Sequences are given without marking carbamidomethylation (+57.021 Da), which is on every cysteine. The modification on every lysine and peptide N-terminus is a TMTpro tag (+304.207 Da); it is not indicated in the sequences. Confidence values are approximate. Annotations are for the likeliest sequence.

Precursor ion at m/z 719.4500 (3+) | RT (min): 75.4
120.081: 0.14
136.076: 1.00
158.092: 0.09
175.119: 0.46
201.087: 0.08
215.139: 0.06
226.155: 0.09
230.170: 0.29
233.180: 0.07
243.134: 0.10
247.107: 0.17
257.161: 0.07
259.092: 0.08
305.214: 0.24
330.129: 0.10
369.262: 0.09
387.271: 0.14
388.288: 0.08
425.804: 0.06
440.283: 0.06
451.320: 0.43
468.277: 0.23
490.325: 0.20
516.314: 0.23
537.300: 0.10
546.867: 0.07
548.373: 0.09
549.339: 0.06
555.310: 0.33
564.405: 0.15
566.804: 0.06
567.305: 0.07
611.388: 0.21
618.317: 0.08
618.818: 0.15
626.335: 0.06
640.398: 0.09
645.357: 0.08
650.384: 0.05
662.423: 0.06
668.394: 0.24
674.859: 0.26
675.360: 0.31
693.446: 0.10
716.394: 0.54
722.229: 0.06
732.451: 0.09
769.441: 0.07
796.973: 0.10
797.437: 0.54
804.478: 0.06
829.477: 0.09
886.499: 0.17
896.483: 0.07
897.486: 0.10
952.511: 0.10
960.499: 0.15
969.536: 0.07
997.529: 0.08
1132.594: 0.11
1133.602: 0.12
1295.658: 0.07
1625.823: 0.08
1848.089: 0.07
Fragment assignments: y1 at 451.320 | y2 at 564.405 | y3 at 693.446 | b1++ at 369.262 | b2++ at 425.804 | b3++ at 490.325 | b4++ at 546.867 | b5++ at 611.388 | b7++ at 732.451 | b8++ at 796.973 | y4-H2O at 804.478 | y8-NH3++ at 645.357 | tag ion at 305.214
Ranking:
1. KLELELEELK	99%
Matched intensity: 19%
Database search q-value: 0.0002
Measured neutral mass: 2155.328 Da
Residues the ladder does not order: L6-E7

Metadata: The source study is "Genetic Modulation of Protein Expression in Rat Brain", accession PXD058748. The specimen is from Rattus norvegicus. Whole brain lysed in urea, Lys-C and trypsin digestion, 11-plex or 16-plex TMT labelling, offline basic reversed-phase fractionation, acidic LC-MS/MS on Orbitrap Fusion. The sample: material: whole brain. The proteins underwent trypsin digestion. Instrument: Orbitrap Fusion (fragmentation by HCD).